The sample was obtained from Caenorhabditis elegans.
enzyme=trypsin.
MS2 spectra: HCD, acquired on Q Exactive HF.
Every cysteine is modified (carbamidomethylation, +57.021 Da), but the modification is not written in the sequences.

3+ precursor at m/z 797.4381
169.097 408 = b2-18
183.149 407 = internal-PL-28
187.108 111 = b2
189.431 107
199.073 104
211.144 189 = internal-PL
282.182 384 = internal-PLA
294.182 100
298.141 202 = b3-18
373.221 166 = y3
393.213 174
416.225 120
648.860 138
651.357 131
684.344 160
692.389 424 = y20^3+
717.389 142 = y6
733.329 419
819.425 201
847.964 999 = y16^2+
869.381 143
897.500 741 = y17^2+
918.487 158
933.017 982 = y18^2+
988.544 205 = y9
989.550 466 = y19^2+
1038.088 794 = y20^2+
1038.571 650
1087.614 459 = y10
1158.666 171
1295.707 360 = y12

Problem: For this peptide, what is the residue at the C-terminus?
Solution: Arginine, written R.

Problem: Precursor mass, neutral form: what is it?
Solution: The value is 2389.292 Da, the product of (m/z − 1.00728) and 3.

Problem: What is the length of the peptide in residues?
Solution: 23 residues long.

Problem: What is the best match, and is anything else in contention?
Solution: VSEPLAVGQTIHAVGTLSEKPTR
Estimated confidence: almost certain, 99%